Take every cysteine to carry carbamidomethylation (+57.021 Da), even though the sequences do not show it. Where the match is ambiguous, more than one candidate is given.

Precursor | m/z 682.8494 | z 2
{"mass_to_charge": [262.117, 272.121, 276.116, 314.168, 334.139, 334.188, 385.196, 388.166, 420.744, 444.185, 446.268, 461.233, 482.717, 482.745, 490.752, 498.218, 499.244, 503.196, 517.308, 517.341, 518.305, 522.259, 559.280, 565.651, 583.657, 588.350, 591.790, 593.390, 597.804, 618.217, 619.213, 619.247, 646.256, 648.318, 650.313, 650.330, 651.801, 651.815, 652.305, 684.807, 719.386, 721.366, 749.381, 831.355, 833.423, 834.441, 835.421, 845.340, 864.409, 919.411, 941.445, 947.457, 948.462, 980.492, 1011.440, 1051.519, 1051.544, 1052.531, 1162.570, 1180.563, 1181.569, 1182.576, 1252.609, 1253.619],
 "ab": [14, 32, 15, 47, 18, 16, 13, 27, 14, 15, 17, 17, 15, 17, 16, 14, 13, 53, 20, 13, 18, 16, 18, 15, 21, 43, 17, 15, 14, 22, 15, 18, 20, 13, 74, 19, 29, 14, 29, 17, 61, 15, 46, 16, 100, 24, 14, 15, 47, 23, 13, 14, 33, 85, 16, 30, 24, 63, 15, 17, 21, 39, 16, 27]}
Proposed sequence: IAEAFNMAALWK
Match confidence: 99%
Modified residues: none
Error: -8.5 ppm
Share of listed intensity explained: 33%
Bonds covered: 8 of 11
Precursor neutral mass: 1363.684 Da
Peptide ends: one end was not made by the enzyme
Fragment assignments: 272.121 internal AEA; 314.168 b3; 446.268 y3; 490.752 y8++; 517.308 y4; 588.350 y5; 719.386 y6; 831.355 b8-NH3; 833.423 y7; 919.411 b9; 980.492 y8; 1051.544 y9; 1162.570 y10-H2O; 1180.563 y10; 1181.569 y10 M+1

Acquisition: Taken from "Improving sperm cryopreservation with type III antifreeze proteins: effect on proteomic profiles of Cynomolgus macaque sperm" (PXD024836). Sample conditions: organism: Macaca fascicularis; material: sperm. Enzymatic digestion was performed using trypsin. The instrument in this experiment was timsTOF Pro.